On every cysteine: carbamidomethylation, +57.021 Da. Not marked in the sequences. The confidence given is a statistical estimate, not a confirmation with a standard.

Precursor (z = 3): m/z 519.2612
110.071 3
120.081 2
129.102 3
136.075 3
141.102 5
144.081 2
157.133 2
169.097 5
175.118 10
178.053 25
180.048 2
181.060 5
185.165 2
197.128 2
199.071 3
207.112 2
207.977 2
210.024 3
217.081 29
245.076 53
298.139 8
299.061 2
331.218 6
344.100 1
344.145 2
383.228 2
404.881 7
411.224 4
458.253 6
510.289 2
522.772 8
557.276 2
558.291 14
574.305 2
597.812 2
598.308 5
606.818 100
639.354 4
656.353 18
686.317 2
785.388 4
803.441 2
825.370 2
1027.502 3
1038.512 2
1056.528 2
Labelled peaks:
* 175.12 = y1
* 331.22 = y2
* 574.31 = y4
* 458.25 = y7²⁺
* 522.77 = y8²⁺
* 558.29 = y9²⁺
* 606.82 = y10²⁺
* 404.88 = y10³⁺
* 656.35 = y11²⁺
* 245.08 = b2
* 344.15 = b3
* 557.28 = y4-NH3
* 686.32 = y5-NH3
* 785.39 = y6-NH3
* 597.81 = y10-H2O²⁺
* 598.31 = y10-NH3²⁺
* 217.08 = a2
* 141.10 = internal PA-CO
* 169.10 = internal PA
* 197.13 = internal VP
* 298.14 = internal PAE
* 411.22 = internal PAEI
* 510.29 = internal PAEIV
Plausible peptides:
  DEVPAEIVENERR | 99%
PTMs: none
Molecular formula: C64H106N20O25
Calculated mass: 1554.7638 Da
Intensity explained: 79%
Bonds covered: 8 of 12
Protein's organism: Amycolatopsis mediterranei
Observed mass: 1554.762 Da
Order not fixed by the main ion series: D1-E2, I7-E9, N10-E11

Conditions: Species sampled: Amycolatopsis mediterranei S699. Conditions of this sample: material: cells. The protease here was trypsin. For these measurements the instrument was Q Exactive.